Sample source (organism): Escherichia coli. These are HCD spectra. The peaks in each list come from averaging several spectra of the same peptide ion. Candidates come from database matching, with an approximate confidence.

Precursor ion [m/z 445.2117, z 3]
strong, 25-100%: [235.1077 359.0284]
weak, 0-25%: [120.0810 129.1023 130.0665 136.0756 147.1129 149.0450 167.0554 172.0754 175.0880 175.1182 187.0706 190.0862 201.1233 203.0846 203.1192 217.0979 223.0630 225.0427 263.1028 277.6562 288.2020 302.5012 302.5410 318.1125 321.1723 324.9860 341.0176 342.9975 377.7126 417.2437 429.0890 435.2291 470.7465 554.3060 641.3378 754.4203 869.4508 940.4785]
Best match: DFMADISHELR
Reliability: confident, 99%
Not ruled out: nothing close
Elemental formula: C57H88N16O19S
Bond coverage: 9 of 10
Protein: Signal transduction histidine-protein kinase BaeS (baeS, P30847)
Position in protein: 243-253
Taxon: Escherichia coli
Order taken from the database: D1-F2
Peaks accounted for: 120.0810 [F immonium] | 175.1182 [y1] | 235.1077 [a2] | 263.1028 [b2] | 277.6562 [y4²⁺] | 288.2020 [y2] | 318.1125 [MAD internal] | 321.1723 [y5²⁺] | 377.7126 [y6²⁺] | 417.2437 [y3] | 435.2291 [y7²⁺] | 470.7465 [y8²⁺] | 554.3060 [y4] | 641.3378 [y5] | 754.4203 [y6] | 869.4508 [y7] | 940.4785 [y8]